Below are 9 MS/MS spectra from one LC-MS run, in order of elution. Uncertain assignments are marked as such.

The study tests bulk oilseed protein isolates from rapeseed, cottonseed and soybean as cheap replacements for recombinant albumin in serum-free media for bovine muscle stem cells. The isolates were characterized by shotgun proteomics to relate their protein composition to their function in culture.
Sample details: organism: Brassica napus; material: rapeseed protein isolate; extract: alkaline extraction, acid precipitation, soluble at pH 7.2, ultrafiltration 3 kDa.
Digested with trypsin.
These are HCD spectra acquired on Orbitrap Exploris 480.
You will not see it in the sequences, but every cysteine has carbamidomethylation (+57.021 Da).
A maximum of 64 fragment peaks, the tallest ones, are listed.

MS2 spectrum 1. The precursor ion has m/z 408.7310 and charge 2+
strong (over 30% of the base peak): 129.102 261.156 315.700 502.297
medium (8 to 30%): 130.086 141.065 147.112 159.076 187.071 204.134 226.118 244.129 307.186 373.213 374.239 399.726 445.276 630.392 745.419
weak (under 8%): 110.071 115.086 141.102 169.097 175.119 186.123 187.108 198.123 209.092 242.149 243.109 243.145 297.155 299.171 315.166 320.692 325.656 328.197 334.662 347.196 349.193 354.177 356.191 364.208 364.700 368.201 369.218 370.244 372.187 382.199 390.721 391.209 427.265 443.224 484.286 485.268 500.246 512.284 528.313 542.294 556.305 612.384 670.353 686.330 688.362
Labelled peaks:
147.112,y1+
204.134,y2+
261.156,y3+
374.239,y4+
445.276,y5+
502.297,y6+
630.392,y7+
315.700,y7++
745.419,y8+
373.213,y8++
187.071,b2+
315.166,b3+
372.187,b4+
443.224,b5+
556.305,b6+
670.353,b8+
129.102,y1-H2O+
130.086,y1-NH3+
186.123,y2-H2O+
187.108,y2-NH3+
243.145,y3-H2O+
244.129,y3-NH3+
485.268,y6-NH3+
307.186,y7-NH3++
364.208,y8-H2O++
364.700,y8-NH3++
297.155,b3-H2O+
354.177,b4-H2O+
159.076,a2+
528.313,a6+
399.726,precursor-H2O++
242.149,internal GAL
299.171,internal GALG
370.244,internal KGAL
Rank 1: ADKGALGGK
Certainty: high, 90%
Monoisotopic mass: 815.4501 Da
Bond coverage: 8 of 8
Residues whose order the peaks leave open: none

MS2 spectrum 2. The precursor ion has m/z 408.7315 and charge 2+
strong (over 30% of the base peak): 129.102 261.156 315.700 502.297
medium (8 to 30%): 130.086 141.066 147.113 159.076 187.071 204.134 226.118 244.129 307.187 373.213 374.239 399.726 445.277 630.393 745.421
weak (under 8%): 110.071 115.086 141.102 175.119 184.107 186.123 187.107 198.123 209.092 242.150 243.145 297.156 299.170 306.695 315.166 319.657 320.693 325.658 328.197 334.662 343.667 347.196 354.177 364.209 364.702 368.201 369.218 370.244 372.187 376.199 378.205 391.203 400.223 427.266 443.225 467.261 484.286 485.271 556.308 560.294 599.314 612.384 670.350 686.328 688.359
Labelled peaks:
147.113,y1+
204.134,y2+
261.156,y3+
374.239,y4+
445.277,y5+
502.297,y6+
630.393,y7+
315.700,y7++
745.421,y8+
373.213,y8++
187.071,b2+
315.166,b3+
372.187,b4+
443.225,b5+
556.308,b6+
670.350,b8+
129.102,y1-H2O+
130.086,y1-NH3+
186.123,y2-H2O+
187.107,y2-NH3+
243.145,y3-H2O+
244.129,y3-NH3+
485.271,y6-NH3+
307.187,y7-NH3++
364.209,y8-H2O++
364.702,y8-NH3++
297.156,b3-H2O+
354.177,b4-H2O+
159.076,a2+
399.726,precursor-H2O++
400.223,precursor-NH3++
242.150,internal GAL
299.170,internal GALG
370.244,internal KGAL
Rank 1: ADKGALGGK
Certainty: high, 90%
Monoisotopic mass: 815.4501 Da
Bond coverage: 8 of 8
Residues whose order the peaks leave open: none

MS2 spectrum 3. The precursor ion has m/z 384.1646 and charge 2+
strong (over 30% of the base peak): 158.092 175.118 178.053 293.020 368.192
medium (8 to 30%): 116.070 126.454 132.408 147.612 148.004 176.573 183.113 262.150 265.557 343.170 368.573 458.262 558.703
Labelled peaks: none made
Rank 1: unassigned

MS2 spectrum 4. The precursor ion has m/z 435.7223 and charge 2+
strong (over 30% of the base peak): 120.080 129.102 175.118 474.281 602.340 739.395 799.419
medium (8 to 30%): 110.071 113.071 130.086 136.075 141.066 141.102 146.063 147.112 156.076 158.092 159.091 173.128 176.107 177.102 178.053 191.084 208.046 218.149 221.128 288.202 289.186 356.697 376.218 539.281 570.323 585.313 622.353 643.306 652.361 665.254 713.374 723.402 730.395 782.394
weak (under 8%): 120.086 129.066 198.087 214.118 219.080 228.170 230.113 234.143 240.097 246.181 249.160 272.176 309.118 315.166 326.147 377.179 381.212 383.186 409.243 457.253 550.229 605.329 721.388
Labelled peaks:
147.112,y1+
218.149,y2+
289.186,y3+
376.218,y4+
539.281,y5+
652.361,y6+
739.395,y7+
219.080,b2+
129.102,y1-H2O+
130.086,y1-NH3+
721.388,y7-H2O+
191.084,a2+
136.075,imm. Y
Rank 1: MSLYSAAK
Certainty: very high, 98%
Monoisotopic mass: 869.4317 Da
Bond coverage: 7 of 7
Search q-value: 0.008
Residues whose order the peaks leave open: none

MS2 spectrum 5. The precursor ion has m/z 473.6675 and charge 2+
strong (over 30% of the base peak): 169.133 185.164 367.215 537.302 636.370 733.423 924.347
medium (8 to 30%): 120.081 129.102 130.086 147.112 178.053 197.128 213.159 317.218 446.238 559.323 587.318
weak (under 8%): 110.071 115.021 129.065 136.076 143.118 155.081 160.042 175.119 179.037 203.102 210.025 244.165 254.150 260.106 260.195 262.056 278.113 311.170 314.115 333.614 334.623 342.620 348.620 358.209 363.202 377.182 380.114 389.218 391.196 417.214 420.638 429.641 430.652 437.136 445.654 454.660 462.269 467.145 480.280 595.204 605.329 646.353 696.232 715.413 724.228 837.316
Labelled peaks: none made
Rank 1: unidentified
Seems to contain ions of: LVPVGYGIK (2+), giving y1+ 147.112, b2+ 213.159, y2+ 260.195, y3+ 317.218, y4+ 480.280, y5+ 537.302, y6+ 636.370, y7+ 733.423

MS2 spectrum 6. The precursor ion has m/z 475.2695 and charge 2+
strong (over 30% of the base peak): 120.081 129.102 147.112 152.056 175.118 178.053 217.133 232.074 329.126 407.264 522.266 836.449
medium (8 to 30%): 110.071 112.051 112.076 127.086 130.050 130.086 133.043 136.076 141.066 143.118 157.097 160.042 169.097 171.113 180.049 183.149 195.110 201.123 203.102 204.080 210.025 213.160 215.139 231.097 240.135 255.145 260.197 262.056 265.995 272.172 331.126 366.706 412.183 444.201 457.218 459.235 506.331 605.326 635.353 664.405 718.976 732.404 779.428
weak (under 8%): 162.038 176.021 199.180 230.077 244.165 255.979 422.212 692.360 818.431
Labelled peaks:
147.112,y1+
260.197,y2+
407.264,y3+
506.331,y4+
664.405,y6+
779.428,y7+
836.449,y8+
171.113,b2+
129.102,y1-H2O+
130.086,y1-NH3+
818.431,y8-H2O+
143.118,a2+
230.077,internal GDG
331.126,internal GDGT
120.081,imm. F
Rank 1: LGDGTVFLK
Certainty: very high, 99%
Monoisotopic mass: 948.5280 Da
Bond coverage: 7 of 8
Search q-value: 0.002
Residues whose order the peaks leave open: G4-T5

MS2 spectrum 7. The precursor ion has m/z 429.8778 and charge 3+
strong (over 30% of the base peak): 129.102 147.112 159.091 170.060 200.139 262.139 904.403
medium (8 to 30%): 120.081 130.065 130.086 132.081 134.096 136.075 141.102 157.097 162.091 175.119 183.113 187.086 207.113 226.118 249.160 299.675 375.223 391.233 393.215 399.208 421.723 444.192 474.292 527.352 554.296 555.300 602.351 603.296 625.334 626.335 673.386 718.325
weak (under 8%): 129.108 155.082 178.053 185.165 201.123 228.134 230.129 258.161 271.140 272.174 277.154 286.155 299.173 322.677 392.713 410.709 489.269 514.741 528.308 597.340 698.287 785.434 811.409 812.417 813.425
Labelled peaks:
175.119,y1+
399.208,y3+
603.296,y5+
718.325,y6+
904.403,y7+
157.097,b2+
271.140,b3+
444.192,y7-NH3++
129.102,a2+
120.081,imm. F
159.091,imm. W
Rank 1: GVNIWDGFSHR
Certainty: high, 90%
Monoisotopic mass: 1286.6156 Da
Bond coverage: 7 of 10
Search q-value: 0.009
Residues whose order the peaks leave open: G1-V2, G7-F8, S9-H10

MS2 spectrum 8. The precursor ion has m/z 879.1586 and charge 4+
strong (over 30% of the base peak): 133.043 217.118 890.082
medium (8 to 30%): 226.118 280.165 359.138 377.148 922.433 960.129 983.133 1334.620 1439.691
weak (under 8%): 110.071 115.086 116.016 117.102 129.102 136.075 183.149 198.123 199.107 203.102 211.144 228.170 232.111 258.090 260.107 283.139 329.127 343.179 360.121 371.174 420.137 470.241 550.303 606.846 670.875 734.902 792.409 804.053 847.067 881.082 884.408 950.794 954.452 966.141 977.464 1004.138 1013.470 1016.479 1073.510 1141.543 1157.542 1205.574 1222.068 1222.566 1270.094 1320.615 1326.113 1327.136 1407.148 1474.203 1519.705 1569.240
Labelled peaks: none made
Rank 1: unidentified

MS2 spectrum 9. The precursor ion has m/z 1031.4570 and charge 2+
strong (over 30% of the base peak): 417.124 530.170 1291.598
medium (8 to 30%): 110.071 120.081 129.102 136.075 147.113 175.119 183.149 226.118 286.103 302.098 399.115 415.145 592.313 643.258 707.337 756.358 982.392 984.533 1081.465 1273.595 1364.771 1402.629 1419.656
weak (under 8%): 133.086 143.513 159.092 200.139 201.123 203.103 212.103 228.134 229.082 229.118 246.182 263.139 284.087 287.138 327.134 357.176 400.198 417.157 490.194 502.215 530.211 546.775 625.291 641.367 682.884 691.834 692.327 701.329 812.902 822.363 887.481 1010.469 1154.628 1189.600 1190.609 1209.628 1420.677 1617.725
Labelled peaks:
147.113,y1+
246.182,y2+
592.313,y6+
1419.656,y13+
229.082,b2+
286.103,b3+
415.145,b4+
530.170,b5+
643.258,b6+
129.102,y1-H2O+
1273.595,y12-NH3+
1402.629,y13-NH3+
701.329,y13-H2O++
284.087,internal DGE-H2O
302.098,internal DGE
417.124,internal DGED
Rank 1: (ac)-ADGEDIEPLVCDNGTGMVK
Certainty: high, 90%
Monoisotopic mass: 2060.9031 Da
Bond coverage: 8 of 18
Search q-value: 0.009
Residues whose order the peaks leave open: A1-D2, E7-N13, G14-M17